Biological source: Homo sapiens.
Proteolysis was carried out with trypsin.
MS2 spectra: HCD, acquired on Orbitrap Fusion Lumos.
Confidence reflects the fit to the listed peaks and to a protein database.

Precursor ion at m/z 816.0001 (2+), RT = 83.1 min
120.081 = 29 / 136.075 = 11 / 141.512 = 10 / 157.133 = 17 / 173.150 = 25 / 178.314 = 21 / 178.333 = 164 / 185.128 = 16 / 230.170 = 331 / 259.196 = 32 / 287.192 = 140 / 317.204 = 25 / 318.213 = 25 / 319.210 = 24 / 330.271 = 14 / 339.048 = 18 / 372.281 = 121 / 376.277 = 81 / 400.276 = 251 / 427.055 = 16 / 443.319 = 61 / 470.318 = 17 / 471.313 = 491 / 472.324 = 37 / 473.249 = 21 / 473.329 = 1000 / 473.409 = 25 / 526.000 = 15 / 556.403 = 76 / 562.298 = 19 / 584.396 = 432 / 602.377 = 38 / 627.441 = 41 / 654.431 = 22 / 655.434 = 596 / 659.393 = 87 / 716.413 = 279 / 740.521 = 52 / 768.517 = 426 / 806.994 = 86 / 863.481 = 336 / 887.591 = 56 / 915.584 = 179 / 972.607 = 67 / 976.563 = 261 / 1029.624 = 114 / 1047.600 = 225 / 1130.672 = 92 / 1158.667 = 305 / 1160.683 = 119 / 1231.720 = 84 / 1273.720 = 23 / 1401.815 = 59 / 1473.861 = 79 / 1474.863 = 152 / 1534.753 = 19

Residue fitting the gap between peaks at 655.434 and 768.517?
The two peaks differ by 113.083; this matches leucine or isoleucine (L/I), residue mass 113.084.

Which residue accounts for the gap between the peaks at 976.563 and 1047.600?
The peaks are 71.037 apart, matching alanine (A) with residue mass 71.037.

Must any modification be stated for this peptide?
Yes. The peptide carries the following: a TMT 6/10/11-plex tag on the N-terminus and a TMT 6/10/11-plex tag on K12.

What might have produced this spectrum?
1. (tmt)-GLALALFGGEPK(tmt) | very high, 99%

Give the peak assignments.
120.081	immonium F
157.133	LA-CO internal
185.128	LA internal
230.170	intact tag
259.196	a1
287.192	b1
372.281	a2
376.277	y1
400.276	b2
443.319	a3
471.313	b3
473.329	y2
556.403	a4
584.396	b4
602.377	y3
627.441	a5
655.434	b5
659.393	y4
716.413	y5
740.521	a6
768.517	b6
806.994	prec-H2O++
863.481	y6
887.591	a7
915.584	b7
972.607	b8
976.563	y7
1029.624	b9
1047.600	y8
1130.672	a10
1158.667	b10
1160.683	y9
1231.720	y10

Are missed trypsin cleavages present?
The peptide contains none.